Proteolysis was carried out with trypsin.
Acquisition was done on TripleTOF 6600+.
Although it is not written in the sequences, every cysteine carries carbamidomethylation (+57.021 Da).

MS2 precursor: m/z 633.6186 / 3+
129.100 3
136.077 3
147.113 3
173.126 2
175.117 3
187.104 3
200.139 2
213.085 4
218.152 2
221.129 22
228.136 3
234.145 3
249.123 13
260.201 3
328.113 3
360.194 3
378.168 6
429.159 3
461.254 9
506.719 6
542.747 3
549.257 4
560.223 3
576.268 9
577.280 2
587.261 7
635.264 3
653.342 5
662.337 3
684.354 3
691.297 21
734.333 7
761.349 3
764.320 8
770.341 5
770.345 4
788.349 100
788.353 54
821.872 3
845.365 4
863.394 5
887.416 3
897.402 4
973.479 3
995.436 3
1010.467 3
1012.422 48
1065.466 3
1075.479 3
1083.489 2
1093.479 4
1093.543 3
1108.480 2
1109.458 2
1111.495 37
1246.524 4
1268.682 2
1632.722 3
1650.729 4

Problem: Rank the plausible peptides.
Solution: TFEFKDEDVPDDTANR (0.99)

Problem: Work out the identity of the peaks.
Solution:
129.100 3 n/a
136.077 3 n/a
147.113 3 n/a
173.126 2 n/a
175.117 3 y1
187.104 3 n/a
200.139 2 n/a
213.085 4 n/a
218.152 2 n/a
221.129 22 a2
228.136 3 n/a
234.145 3 n/a
249.123 13 b2
260.201 3 n/a
328.113 3 internal PDD
360.194 3 y3
378.168 6 b3
429.159 3 n/a
461.254 9 y4
506.719 6 b8(2+)
542.747 3 n/a
549.257 4 n/a
560.223 3 n/a
576.268 9 y5
577.280 2 n/a
587.261 7 n/a
635.264 3 n/a
653.342 5 b5
662.337 3 n/a
684.354 3 n/a
691.297 21 y6
734.333 7 n/a
761.349 3 y13(2+)
764.320 8 n/a
770.341 5 b13(2+)
770.345 4 n/a
788.349 100 n/a
788.353 54 y7
821.872 3 n/a
845.365 4 n/a
863.394 5 n/a
887.416 3 y8
897.402 4 b7
973.479 3 n/a
995.436 3 n/a
1010.467 3 n/a
1012.422 48 b8
1065.466 3 n/a
1075.479 3 n/a
1083.489 2 n/a
1093.479 4 b9-H2O
1093.543 3 n/a
1108.480 2 n/a
1109.458 2 n/a
1111.495 37 b9
1246.524 4 y11
1268.682 2 n/a
1632.722 3 y14-H2O
1650.729 4 y14

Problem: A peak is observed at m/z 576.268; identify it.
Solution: At m/z 576.268 the ion is y5, which denotes the last 5 residues (DTANR), charge 1+.

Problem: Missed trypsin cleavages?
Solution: The sequence shows 1: after K5.